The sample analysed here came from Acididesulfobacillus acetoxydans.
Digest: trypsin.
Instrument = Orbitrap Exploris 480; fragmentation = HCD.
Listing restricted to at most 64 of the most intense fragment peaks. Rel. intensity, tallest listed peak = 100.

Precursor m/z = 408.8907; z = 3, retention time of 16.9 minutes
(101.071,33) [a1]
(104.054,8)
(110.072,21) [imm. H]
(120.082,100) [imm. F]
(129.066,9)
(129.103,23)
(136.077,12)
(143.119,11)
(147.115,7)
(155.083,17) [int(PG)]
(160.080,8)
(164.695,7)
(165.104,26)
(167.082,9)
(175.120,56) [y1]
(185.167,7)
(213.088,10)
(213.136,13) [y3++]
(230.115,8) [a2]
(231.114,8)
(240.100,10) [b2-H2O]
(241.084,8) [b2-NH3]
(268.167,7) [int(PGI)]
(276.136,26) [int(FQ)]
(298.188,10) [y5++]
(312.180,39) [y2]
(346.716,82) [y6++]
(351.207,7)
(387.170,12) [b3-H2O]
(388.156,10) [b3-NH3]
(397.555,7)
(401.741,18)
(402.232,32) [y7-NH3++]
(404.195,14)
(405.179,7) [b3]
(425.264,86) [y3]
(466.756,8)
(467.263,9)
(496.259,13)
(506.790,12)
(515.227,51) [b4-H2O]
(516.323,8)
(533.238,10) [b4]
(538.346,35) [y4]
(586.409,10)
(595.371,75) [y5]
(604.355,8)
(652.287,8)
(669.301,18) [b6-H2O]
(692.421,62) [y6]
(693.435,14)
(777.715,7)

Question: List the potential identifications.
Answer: QEFQPGILHR
ID confidence: confident, 99%

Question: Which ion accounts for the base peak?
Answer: Assignment for m/z 120.082: imm. F, i.e. the immonium ion of phenylalanine.

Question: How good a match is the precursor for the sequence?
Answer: The calculated m/z is 408.8876, so the error is +7.5 ppm.